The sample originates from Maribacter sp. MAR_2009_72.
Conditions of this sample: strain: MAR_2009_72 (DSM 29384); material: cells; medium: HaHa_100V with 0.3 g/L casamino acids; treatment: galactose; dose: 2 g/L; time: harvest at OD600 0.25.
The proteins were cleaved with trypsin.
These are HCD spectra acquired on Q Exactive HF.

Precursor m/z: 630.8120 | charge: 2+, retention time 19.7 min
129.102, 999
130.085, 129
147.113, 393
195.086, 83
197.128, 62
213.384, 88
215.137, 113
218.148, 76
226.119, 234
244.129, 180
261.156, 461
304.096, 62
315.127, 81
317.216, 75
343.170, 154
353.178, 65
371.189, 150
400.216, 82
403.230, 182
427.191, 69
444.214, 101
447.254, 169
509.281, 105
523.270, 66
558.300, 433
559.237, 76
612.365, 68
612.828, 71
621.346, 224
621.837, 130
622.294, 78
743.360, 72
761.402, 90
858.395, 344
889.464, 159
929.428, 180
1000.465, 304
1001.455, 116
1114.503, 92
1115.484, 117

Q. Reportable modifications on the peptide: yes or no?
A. No, none to report.

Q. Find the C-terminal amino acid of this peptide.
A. Residue: lysine (K).

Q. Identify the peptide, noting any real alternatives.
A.
- TDRADIADAANK	99%

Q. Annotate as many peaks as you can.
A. 129.102 = y1-H2O, 261.156 = y2, 147.113 = y1, 858.395 = b8, 1000.465 = b10, 403.230 = y4, 244.129 = y2-NH3, 929.428 = b9, 343.170 = internal DRA, 371.189 = internal ADIA, 130.085 = y1-NH3, 444.214 = b4, 1114.503 = b11, 622.294 = parent-NH3++, 559.237 = b5, 743.360 = b7, 427.191 = b4-NH3

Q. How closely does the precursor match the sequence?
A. -0.9 ppm, based on a calculated m/z of 630.8126.

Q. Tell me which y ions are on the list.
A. y1, y2 and y4.

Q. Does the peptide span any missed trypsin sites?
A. It contains 1, located after R3.